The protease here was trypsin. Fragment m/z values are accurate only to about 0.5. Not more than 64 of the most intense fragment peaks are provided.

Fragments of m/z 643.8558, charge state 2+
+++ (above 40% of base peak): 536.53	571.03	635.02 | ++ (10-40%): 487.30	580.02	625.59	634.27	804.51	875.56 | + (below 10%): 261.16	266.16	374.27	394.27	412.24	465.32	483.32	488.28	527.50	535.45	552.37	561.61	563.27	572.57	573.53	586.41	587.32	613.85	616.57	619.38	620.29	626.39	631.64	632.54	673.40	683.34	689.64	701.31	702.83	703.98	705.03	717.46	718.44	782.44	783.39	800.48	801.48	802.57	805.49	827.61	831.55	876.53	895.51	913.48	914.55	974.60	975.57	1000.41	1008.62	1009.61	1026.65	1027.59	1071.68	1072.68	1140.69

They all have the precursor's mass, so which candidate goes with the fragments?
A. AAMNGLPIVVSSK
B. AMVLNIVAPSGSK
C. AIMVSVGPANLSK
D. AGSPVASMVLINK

D

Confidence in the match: secure
What each peak is: 536.53 [y10++], 635.02 [p-H2O++], 571.03 [y11-H2O++], 580.02 [y11++], 804.51 [y7], 875.56 [y8], 487.30 [y4], 1071.68 [y10], 261.16 [y2], 1026.65 [b11], 374.27 [y3], 717.46 [y6], 483.32 [b6], 913.48 [b10], 586.41 [y5], 805.49 [y7 M+1], 800.48 [b9], 876.53 [y8 M+1], 465.32 [b6-H2O], 1027.59 [b11 M+1], 782.44 [b9-H2O], 1072.68 [y10 M+1], 1008.62 [b11-H2O], 552.37 [b7-H2O], 974.60 [y9], 488.28 [y4 M+1], 412.24 [b5], 914.55 [b10 M+1], 895.51 [b10-H2O], 701.31 [b8], 587.32 [y5 M+1], 718.44 [y6 M+1], 673.40 [a8], 683.34 [b8-H2O], 801.48 [b9 M+1], 394.27 [b5-H2O], 975.57 [y9 M+1]